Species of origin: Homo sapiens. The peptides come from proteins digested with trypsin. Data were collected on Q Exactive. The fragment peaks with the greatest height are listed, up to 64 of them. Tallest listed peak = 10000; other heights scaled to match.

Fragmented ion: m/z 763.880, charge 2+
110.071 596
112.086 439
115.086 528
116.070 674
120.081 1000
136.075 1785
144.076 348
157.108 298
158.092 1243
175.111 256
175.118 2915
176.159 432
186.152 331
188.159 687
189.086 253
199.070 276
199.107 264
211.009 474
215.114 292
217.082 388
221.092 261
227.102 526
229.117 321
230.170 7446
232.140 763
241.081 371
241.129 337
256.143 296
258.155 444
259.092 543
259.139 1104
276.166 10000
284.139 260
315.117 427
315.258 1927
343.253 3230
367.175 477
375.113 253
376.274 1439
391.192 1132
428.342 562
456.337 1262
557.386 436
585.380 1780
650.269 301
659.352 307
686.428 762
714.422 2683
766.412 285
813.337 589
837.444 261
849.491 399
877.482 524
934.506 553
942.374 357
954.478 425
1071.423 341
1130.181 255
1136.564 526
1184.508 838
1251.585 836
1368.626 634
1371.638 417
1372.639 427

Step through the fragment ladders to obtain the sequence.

Precursor record: m/z 763.880 | charge 2+ | neutral mass 1525.745 Da.

With water plus a proton (19.018) as the starting point, the y ladder from the C-terminus reads:
y1 175.118: +156.100 = R
y2 276.166: +101.048 = T
y3 391.192: +115.026 = D
y ion 650.269: +259.077 = an unassigned stretch
y ion 813.337: +163.068 = Y
y ion 942.374: +129.037 = E
y ion 1071.423: +129.049 = E
y ion 1184.508: +113.085 = L/I
Last y ion to whole peptide (MH+): 342.24 = L/I with the terminal +229.16

b-ion series, N-terminus onward, starting at 1.007 (a proton):
b1 343.253: +342.246 = L/I with the terminal +229.16
b2 456.337: +113.084 = L/I
b3 585.380: +129.043 = E
b4 714.422: +129.042 = E
b5 877.482: +163.060 = Y
b6 934.506: +57.024 = G
b8 1136.564: +202.058 = a mass that would fit A + M, or D + S
b9 1251.585: +115.021 = D
From the final b ion to the full peptide (MH+, water subtracted): 257.16 = a mass that would fit R + T

That gives [TMT6plex]-LLEEYG{202.058}DTR; these steps do not settle the rest. Any L could be I.

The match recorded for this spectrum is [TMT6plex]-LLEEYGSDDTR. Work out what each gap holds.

202.058 = SD (calculated 202.059)
The peptide's calculated mass is 1525.746 Da.

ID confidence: 99%
Fragment matches: 112.086 (immonium R-NH3); 136.075 (immonium Y); 157.108 (y1-H2O); 158.092 (y1-NH3); 175.118 (y1); 189.086 (DT-CO internal); 199.070 (DT-H2O internal); 217.082 (DT internal); 221.092 (YG internal); 230.170 (whole tag); 241.081 (EE-H2O internal); 258.155 (y2-H2O); 259.092 (EE internal); 259.139 (y2-NH3); 276.166 (y2); 315.258 (a1); 343.253 (b1); 375.113 (GSDD internal); 391.192 (y3); 428.342 (a2); 456.337 (b2); 557.386 (a3); 585.380 (b3); 650.269 (y6); 686.428 (a4); 714.422 (b4); 813.337 (y7); 849.491 (a5); 877.482 (b5); 934.506 (b6); 942.374 (y8); 1071.423 (y9); 1136.564 (b8); 1184.508 (y10); 1251.585 (b9)